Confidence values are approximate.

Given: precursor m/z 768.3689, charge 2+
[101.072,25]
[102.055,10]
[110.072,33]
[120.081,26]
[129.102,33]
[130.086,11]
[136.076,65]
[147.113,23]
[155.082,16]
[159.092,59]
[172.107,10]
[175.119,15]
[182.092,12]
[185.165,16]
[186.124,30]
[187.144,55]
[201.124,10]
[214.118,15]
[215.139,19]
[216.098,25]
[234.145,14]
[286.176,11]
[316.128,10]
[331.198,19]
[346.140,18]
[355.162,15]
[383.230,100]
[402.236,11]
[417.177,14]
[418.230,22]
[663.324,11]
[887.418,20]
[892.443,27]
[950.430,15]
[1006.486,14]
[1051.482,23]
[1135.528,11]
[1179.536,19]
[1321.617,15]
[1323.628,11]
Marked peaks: 147.113 [y1]; 234.145 [y2]; 331.198 [y3]; 418.230 [y4]; 892.443 [y8]; 1006.486 [y9]; 1135.528 [y10]; 1321.617 [y11]; 215.139 [b2]; 129.102 [y1-H2O]; 130.086 [y1-NH3]; 187.144 [a2]; 316.128 [WE internal]; 102.055 [Imm-E]; 136.076 [Imm-Y]; 159.092 [Imm-W]
Interpretation: TIWENPDYVSPSK, 0.99
Chemical formula: C70H102N16O23
Calculated monoisotopic mass: 1534.7304 Da
Error: -4.6 ppm
Bond coverage: 8 of 12
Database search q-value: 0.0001
Taxon: Drosophila melanogaster

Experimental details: The sample material stems from Drosophila melanogaster. Digestion: trypsin. Acquired on Q Exactive with HCD.